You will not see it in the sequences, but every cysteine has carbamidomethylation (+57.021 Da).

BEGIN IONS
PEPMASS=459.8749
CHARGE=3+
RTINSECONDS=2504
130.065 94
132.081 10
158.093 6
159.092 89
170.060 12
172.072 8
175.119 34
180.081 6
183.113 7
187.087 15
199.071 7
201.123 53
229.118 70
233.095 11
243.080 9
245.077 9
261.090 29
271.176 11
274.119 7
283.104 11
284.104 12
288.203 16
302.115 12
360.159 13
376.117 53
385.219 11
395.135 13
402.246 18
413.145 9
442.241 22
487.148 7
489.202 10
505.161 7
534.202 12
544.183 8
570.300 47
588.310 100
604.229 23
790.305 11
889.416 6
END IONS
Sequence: VEMEDWEGNLR, 99%
Elemental formula: C58H88N16O21S | Monoisotopic mass: 1376.6031 Da | Matched intensity: 75% | Bond coverage: 8 of 10 | Species: Homo sapiens | Residues the ladder does not order: V1-E2, E7-G8
Marked peaks: y5 (588.310), immonium W (159.092), b2 (229.118), internal-MED (376.117), a2 (201.123), y5-H2O (570.300), y1 (175.119), internal-EM (261.090), b5 (604.229), y4-NH3 (442.241), y3 (402.246), y2 (288.203), b3 (360.159), internal-DW (302.115), y3-NH3 (385.219), b6 (790.305), y2-NH3 (271.176), internal-EM-CO (233.095), b4 (489.202), internal-ED (245.077), internal-EM-H2O (243.080), internal-GN (172.072), internal-DW-CO (274.119), internal-EMED (505.161), y7 (889.416), y1-NH3 (158.093)

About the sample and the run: Source organism: Homo sapiens. Cleaved with trypsin. The method of fragmentation was HCD.